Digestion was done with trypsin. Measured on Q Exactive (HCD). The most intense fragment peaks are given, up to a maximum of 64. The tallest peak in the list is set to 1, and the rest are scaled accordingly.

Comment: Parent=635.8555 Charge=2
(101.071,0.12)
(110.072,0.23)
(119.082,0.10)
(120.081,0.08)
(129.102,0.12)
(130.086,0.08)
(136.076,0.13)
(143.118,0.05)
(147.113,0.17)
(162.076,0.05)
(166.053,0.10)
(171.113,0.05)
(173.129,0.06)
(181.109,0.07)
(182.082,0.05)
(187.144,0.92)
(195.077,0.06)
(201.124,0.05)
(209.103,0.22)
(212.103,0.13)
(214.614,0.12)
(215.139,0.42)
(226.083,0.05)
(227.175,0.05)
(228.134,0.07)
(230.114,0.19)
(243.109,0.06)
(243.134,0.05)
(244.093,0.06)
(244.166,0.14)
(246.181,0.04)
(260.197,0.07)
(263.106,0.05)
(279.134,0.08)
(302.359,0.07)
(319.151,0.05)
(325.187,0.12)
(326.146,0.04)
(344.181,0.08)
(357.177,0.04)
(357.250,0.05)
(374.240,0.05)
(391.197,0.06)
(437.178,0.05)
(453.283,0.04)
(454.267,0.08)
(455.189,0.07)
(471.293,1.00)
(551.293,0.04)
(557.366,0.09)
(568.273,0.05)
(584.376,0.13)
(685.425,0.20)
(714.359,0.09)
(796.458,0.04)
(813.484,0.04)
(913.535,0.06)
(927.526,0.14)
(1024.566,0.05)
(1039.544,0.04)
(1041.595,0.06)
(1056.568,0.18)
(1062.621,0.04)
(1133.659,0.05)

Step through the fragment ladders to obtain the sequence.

Since the precursor at m/z 635.8555 has charge 2+, its neutral mass is 1269.696 Da.

y ladder, starting at 19.018 for water plus a proton, read from the C-terminus:
y1 147.113: +128.095 = K
y2 260.197: +113.084 = L/I
y3 374.240: +114.043 = N
y4 471.293: +97.053 = P
y5 584.376: +113.083 = L/I
y6 685.425: +101.049 = T
y7 813.484: +128.059 = Q
y8 927.526: +114.042 = N
y9 1056.568: +129.042 = E
MH+ exceeds the last y ion by 214.14, corresponding to a gap that may be L/I + T (this step gives no order)

Here is the b series, read from the N-terminus and starting from a proton (1.007):
b2 215.139: +214.132 = a gap that may be L/I + T (this step gives no order)
b3 344.181: +129.042 = E

Result: <214.132>ENQTLPNLK, incomplete where a mass is shown. Read L as L or I.

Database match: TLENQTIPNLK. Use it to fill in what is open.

Gap 214.132 -> TL (214.132)
Total: 1269.693 Da calculated, 1269.696 Da from the precursor.

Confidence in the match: very strong
Labelled peaks: 101.071 [imm Q], 129.102 [y1-H2O+], 130.086 [y1-NH3+], 147.113 [y1+], 187.144 [a2+], 212.103 [internal PN], 215.139 [b2+], 226.083 [internal EN-H2O], 228.134 [internal NL], 230.114 [internal QT], 243.109 [internal NQ], 243.134 [internal LE], 244.093 [internal EN], 260.197 [y2+], 325.187 [internal IPN], 344.181 [b3+], 357.177 [internal LEN], 374.240 [y3+], 453.283 [y4-H2O+], 454.267 [y4-NH3+], 471.293 [y4+], 568.273 [b5-H2O+], 584.376 [y5+], 685.425 [y6+], 796.458 [y7-NH3+], 813.484 [y7+], 927.526 [y8+], 1039.544 [y9-NH3+], 1056.568 [y9+]